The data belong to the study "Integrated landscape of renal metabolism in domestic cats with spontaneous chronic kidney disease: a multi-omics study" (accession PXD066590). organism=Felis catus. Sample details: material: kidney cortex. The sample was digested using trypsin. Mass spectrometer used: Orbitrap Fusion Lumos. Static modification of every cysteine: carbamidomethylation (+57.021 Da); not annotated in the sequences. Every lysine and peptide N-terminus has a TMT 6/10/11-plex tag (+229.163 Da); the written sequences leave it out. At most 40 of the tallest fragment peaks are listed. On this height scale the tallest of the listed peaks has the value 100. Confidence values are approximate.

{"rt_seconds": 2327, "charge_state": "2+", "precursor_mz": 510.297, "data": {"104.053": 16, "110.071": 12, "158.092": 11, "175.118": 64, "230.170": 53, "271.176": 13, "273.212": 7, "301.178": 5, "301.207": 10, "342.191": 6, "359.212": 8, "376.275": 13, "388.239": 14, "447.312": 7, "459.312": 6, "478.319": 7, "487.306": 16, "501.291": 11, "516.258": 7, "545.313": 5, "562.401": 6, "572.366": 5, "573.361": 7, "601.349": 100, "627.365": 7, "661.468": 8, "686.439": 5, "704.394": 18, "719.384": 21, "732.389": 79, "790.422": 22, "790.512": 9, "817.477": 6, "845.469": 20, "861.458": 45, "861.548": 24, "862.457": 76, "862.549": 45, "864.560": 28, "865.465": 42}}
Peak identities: 175.118 (y1), 719.384 (y6), 301.207 (b1), 388.239 (b2), 487.306 (b3), 601.349 (b4), 732.389 (b5), 845.469 (b6), 158.092 (y1-NH3), 271.176 (y2-NH3), 516.258 (y4-NH3), 273.212 (a1), 459.312 (a3), 704.394 (a5), 817.477 (a6), 501.291 (precursor-H2O++), 104.053 (M immonium), 230.170 (intact tag)
Best hit: ASVNMLR
Probability correct: 99%
Theoretical neutral mass: 1018.5796 Da
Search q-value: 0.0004
Observed mass: 1018.579 Da
Residues the ladder does not order: none